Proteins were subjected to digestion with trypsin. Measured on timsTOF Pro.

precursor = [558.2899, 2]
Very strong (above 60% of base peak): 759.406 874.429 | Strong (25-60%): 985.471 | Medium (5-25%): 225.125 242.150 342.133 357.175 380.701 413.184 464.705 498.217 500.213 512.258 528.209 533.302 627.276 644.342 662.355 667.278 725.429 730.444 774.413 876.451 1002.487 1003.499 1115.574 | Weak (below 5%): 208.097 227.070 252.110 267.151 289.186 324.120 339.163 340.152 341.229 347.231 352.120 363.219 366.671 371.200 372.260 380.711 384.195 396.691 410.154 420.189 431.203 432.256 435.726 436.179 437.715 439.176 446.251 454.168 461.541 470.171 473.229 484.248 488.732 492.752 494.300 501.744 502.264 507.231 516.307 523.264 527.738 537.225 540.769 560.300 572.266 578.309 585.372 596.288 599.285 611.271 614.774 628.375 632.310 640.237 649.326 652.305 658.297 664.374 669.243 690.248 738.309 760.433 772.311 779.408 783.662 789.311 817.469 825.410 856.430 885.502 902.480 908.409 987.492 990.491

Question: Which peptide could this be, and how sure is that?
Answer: LQDPEWVTK
Est. probability: 0.99

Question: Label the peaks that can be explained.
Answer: 347.231 (y3 +VTK) | 533.302 (y4 +W) | 662.355 (y5 +E) | 759.406 (y6 +P) | 874.429 (y7 +D) | 437.715 (y7++) | 1002.487 (y8 +Q) | 501.744 (y8++) | 242.150 (b2 +LQ) | 357.175 (b3 +D) | 644.342 (y5-H2O) | 371.200 (y6-H2O++) | 856.430 (y7-H2O) | 985.471 (y8-NH3) | 492.752 (y8-H2O++) | 225.125 (b2-NH3) | 339.163 (b3-H2O) | 340.152 (b3-NH3) | 1115.574 (precursor) | 413.184 (internal PEW) | 528.209 (internal DPEW) | 1003.499 (y8 isotope)

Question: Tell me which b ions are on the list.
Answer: b2 and b3.

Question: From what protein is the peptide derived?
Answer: Old yellow enzyme (OYE)-family NADH:flavin oxidoreductase (CCNA_02213, A0A0H3C8H7), residues 334 to 342.

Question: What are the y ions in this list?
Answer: y3, y4, y5, y6, y7 and y8.

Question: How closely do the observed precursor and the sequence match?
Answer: Referenced to the computed m/z of 558.2902, the error is -0.6 ppm.